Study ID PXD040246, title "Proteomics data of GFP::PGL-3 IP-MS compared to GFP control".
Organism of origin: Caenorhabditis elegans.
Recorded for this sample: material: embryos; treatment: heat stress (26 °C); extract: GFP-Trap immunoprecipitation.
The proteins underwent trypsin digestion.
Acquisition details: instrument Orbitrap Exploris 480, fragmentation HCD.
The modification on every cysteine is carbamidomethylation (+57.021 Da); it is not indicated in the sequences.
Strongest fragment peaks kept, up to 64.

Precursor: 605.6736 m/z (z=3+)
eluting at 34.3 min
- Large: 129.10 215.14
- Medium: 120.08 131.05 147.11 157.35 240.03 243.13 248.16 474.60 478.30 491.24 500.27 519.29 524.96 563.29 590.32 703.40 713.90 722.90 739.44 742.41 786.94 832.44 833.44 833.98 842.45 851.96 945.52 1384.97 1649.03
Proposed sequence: LEKELEKLEIVDQTK - 99%
Mods: none | Chemical formula: C80H139N19O28 | Precursor error: -2.6 ppm | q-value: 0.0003 | Protein match: Ribonucleoside-diphosphate reductase small chain (rnr-2, P42170) | Protein positions: 28-42 | Organism: Caenorhabditis elegans | Residues whose order the peaks leave open: L1-E2, L5-E6, D12-Q13
Annotated peaks:
129.10 y1-18
215.14 a2
786.94 y13^2
590.32 y5
243.13 b2
703.40 y6
722.90 y12^2
945.52 y8
147.11 y1
832.44 y7
491.24 y4
500.27 b4
742.41 b6
842.45 y14-18^2
713.90 y12-18^2
248.16 y2